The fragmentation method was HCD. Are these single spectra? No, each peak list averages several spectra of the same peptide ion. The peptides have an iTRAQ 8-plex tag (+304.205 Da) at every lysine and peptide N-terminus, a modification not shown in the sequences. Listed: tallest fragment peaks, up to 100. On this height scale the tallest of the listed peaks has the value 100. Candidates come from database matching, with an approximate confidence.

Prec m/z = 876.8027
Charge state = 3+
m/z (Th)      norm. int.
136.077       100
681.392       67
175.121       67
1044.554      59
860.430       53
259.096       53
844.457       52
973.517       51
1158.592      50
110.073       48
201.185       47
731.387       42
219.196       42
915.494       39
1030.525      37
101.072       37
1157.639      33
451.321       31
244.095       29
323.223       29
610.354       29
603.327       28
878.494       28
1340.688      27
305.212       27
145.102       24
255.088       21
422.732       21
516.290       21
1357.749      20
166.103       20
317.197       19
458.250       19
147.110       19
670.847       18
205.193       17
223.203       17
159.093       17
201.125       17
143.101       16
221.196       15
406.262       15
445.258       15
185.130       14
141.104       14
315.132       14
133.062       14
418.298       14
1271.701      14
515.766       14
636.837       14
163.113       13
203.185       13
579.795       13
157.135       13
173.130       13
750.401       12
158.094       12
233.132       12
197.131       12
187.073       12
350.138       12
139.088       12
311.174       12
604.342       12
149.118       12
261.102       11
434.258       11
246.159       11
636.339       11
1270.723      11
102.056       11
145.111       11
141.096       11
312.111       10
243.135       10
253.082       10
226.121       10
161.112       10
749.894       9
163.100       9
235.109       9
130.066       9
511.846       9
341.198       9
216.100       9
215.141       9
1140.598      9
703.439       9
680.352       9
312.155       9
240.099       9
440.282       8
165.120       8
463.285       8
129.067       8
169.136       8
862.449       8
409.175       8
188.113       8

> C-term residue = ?
Arginine, written R.

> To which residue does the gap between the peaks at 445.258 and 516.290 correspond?
The peaks are 71.032 apart, matching alanine (A) with residue mass 71.037.

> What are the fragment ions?
y1 175.121
y2 246.159
y3 317.197
y4 445.258
y5 516.290
y6 603.327
y7 731.387
y8 860.430
y9 973.517
y10 1044.554
y11 1157.639
y12 1270.723
y13 1357.749
b1 406.262
b2 463.285
b3 610.354
b4 681.392
b5 844.457
b6 915.494
b7 1030.525
b8 1158.592
y1-NH3 158.094
b10-H2O 1340.688
int(LA-CO) 157.135
int(IS-CO) 173.130
int(LA) 185.130
int(AD) 187.073
int(IS) 201.125
int(LE-CO) 215.141
int(QS) 216.100
int(AY) 235.109
int(LE) 243.135
int(DQ) 244.095
int(ADQ) 315.132
int(YAD) 350.138
immonium Q 101.072
immonium E 102.056
immonium Y 136.077
whole tag 305.212

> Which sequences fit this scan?
TGFAYADQISLLALEQSAQAAR
ID confidence: 99%

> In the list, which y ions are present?
y1, y2, y3, y4, y5, y6, y7, y8, y9, y10, y11, y12 and y13.

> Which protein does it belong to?
Metalloprotease TldD (tldD, P0AGG8), residues 76 to 97.